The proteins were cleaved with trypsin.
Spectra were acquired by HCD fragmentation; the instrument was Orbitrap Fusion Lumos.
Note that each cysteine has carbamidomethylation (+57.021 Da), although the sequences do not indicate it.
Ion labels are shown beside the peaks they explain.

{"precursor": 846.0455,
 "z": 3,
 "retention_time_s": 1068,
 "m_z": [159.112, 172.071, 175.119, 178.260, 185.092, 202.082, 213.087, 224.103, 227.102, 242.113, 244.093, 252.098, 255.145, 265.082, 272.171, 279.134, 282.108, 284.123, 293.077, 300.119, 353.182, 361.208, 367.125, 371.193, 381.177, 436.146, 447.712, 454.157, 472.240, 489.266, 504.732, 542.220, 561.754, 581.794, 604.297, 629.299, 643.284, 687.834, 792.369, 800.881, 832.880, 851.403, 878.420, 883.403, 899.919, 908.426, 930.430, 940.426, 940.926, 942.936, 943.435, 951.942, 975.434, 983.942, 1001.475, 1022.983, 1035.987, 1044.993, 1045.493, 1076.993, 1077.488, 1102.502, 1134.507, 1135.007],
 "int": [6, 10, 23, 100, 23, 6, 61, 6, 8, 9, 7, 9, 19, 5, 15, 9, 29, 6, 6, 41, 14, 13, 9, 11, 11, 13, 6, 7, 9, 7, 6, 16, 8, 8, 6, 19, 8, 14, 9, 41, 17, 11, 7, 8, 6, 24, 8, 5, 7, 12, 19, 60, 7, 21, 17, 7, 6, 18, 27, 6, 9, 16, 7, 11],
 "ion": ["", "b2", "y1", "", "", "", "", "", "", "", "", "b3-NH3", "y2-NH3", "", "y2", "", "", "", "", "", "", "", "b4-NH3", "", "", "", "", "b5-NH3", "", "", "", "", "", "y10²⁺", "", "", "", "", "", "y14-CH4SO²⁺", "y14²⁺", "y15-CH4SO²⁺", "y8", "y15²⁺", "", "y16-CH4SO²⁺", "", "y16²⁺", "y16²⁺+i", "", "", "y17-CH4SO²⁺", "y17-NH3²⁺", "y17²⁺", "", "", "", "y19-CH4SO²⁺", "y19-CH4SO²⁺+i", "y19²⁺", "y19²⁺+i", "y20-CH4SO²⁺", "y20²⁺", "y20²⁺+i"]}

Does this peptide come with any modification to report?
Yes, the peptide has oxidation on M12.

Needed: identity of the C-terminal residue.
Residue: arginine (R).

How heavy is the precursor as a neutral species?
2535.115 Da, which is the difference m/z − 1.00728 multiplied by 3.

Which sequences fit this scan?
GNPDSVSNTPEM(ox)EQRETTSSTPR, very high

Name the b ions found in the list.
b2.

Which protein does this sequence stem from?
Nuclear valosin-containing protein-like (NVL, O15381), residues 130 to 152.